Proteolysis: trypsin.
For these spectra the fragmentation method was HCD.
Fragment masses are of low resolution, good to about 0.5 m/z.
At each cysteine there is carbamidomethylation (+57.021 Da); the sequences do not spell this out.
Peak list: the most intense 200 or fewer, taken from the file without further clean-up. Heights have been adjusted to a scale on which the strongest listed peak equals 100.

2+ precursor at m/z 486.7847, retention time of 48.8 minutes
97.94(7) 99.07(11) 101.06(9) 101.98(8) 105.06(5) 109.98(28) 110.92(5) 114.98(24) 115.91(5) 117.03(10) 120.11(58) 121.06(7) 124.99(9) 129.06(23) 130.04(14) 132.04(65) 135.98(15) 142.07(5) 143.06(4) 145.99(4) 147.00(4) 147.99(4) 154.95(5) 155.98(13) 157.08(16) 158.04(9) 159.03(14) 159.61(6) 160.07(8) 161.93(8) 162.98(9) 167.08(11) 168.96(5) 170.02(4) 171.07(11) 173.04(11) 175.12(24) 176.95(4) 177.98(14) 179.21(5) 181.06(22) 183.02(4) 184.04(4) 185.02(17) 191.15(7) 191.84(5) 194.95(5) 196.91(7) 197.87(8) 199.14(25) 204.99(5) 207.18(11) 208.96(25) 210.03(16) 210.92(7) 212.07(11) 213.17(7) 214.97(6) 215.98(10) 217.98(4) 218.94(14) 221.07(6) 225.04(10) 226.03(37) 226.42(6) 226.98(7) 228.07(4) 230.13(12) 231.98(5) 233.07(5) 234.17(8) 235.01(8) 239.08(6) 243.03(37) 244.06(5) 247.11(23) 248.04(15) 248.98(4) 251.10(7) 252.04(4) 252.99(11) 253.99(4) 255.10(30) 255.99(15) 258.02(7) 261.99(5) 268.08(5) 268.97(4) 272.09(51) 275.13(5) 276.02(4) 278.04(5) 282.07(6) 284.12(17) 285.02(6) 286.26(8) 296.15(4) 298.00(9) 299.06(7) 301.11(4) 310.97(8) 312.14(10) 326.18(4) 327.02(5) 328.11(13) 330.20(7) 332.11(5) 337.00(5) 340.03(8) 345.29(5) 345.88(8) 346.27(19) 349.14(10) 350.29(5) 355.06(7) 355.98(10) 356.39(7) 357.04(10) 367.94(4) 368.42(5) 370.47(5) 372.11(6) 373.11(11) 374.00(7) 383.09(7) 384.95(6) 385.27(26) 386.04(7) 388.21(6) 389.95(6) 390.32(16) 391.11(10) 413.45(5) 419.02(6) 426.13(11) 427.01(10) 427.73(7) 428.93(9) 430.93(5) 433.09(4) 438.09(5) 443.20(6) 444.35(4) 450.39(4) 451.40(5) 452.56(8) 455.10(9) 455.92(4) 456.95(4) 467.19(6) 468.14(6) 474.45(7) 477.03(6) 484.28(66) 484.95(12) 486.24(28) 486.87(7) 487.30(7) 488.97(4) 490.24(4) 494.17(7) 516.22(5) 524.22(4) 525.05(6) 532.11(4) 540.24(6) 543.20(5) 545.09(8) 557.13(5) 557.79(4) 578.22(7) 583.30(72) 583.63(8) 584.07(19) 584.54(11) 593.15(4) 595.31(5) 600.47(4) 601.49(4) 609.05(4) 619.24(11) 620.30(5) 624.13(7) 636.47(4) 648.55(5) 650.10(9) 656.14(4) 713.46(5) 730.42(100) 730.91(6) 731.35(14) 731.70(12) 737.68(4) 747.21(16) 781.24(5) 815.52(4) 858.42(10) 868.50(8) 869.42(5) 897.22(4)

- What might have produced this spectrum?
  NQFVVIPR 99%

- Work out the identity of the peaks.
  120.11 [immonium F], 157.08 [y(1)-H2O], 175.12 [y(1)], 225.04 [b(2)-H2O], 226.03 [b(2)-NH3], 243.03 [b(2)], 255.10 [y(2)-NH3], 272.09 [y(2)], 372.11 [b(3)-H2O], 373.11 [b(3)-NH3], 385.27 [y(3)], 484.28 [y(4)], 583.30 [y(5)], 730.42 [y(6)], 858.42 [y(7)]

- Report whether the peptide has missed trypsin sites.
  There are none.